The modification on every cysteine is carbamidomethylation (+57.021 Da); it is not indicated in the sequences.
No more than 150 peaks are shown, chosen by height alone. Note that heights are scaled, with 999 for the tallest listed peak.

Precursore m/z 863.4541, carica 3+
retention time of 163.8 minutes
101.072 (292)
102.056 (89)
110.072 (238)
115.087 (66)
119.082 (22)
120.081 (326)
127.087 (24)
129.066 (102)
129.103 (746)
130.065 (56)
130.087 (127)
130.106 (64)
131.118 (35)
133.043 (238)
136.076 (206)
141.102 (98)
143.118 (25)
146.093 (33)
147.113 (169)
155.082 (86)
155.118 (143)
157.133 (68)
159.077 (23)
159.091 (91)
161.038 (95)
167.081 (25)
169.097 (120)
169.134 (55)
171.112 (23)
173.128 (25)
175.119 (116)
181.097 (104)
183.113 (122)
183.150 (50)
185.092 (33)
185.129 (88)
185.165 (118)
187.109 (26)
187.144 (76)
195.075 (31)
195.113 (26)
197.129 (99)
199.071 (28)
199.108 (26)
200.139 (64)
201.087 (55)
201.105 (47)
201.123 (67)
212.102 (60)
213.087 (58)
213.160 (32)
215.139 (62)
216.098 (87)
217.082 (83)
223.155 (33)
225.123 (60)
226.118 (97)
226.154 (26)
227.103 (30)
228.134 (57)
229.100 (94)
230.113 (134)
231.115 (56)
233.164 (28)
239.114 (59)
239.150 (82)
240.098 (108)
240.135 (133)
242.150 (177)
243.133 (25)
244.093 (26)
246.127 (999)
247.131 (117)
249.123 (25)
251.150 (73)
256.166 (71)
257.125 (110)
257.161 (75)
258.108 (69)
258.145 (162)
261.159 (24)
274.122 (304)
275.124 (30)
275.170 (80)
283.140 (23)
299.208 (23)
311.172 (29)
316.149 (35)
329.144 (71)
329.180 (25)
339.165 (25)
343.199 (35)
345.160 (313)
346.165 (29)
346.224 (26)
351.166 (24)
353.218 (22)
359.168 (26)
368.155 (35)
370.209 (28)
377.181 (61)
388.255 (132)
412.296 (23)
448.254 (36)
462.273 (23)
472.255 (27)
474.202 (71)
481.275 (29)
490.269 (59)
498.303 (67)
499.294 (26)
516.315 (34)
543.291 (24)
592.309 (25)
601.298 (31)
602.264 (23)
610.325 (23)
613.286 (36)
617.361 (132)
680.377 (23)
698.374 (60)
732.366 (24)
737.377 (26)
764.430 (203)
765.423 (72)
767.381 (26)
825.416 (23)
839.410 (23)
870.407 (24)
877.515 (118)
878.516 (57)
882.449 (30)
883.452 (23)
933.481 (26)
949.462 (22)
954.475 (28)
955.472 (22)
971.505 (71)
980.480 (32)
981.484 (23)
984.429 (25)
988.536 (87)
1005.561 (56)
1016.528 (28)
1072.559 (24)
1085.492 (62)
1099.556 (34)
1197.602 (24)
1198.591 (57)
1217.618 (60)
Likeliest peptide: CLAEQQKLQQENLQIFTQLQK (prob. 99%)
Modified residues: only the fixed ones; Error: -0.9 ppm; Matched intensity: 47%; Cleavages seen: 13 of 20; Source protein: Serine/threonine-protein kinase Nek9 (NEK9, Q8TD19); Location: 909-929; Measured neutral mass: 2587.340 Da
Fragment assignments:
m/z 246.127: a2
m/z 129.103: y1-H2O
m/z 120.081: F immonium
m/z 345.160: b3
m/z 274.122: b2
m/z 101.072: Q immonium
m/z 133.043: a1
m/z 764.430: y6
m/z 147.113: y1
m/z 258.145: y2-NH3
m/z 388.255: y3
m/z 617.361: y5
m/z 130.087: y1-NH3
m/z 877.515: y7
m/z 247.131: a2 isotope
m/z 102.056: E immonium
m/z 988.536: y8-NH3
m/z 275.170: y2
m/z 257.161: y2-H2O
m/z 971.505: b8
m/z 474.202: b4
m/z 329.144: internal-AEQ
m/z 498.303: y4-H2O
m/z 130.106: y1-H2O isotope
m/z 377.181: internal-FTQ
m/z 490.269: internal-QIFT
m/z 878.516: y7 isotope
m/z 343.199: internal-TQL
m/z 1099.556: b9
m/z 516.315: y4
m/z 275.124: b2 isotope
m/z 346.165: b3 isotope
m/z 954.475: b8-NH3
m/z 370.209: internal-LQQ
m/z 359.168: internal-FTQ-H2O
m/z 602.264: b5
m/z 955.472: b8-NH3 isotope

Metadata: Sample species: Homo sapiens. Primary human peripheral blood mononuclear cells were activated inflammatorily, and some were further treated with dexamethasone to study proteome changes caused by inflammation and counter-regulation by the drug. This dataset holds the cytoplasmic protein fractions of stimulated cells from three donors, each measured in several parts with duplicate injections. Conditions of this sample: material: peripheral blood mononuclear cells; treatment: inflammatory stimulation; extract: cytoplasmic protein fraction; method: Q Exactive, shotgun LC-MS/MS. The digestion used trypsin. Precursors were fragmented using HCD.